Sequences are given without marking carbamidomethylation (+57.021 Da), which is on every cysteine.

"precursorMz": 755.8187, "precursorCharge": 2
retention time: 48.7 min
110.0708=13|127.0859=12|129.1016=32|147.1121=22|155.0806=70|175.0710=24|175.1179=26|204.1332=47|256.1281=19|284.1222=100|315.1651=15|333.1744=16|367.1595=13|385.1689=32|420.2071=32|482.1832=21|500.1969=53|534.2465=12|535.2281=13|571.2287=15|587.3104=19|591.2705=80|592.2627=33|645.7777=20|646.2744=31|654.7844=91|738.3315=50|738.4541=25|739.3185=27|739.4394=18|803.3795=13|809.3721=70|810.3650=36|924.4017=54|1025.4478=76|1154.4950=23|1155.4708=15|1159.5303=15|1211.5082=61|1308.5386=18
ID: DSPGETDAFGNSEGK
Match probability: 0.99
Close rivals: nothing close
Modified residues: none
Elemental formula: C61H91N17O28
Monoisotopic mass: 1509.6219 Da
Matched intensity: 76%
From protein: Glutaminase kidney isoform, mitochondrial (Gls, D3Z7P3)
Neutral mass: 1509.623 Da
Order not fixed by the main ion series: D1-S2
Ion assignments: internal PG-CO at 127.0859; y1-H2O at 129.1016; y1 at 147.1121; internal PG at 155.0806; a2 at 175.0710; y2 at 204.1332; internal PGE at 284.1222; y3-H2O at 315.1651; y3 at 333.1744; internal PGET at 385.1689; y4 at 420.2071; internal PGETD at 500.1969; y5 at 534.2465; internal PGETDA at 571.2287; y6 at 591.2705; y13-H2O++ at 645.7777; y13-NH3++ at 646.2744; y13++ at 654.7844; y7 at 738.3315; y8 at 809.3721; y9 at 924.4017; y10 at 1025.4478; y11 at 1154.4950; y12 at 1211.5082

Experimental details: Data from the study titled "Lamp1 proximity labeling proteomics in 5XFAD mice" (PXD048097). The origin of the sample is Mus musculus. Sample conditions: treatment: proximity labeling with Lamp1 bait. Proteins were subjected to digestion with trypsin. Spectra from Q Exactive, fragmentation method HCD.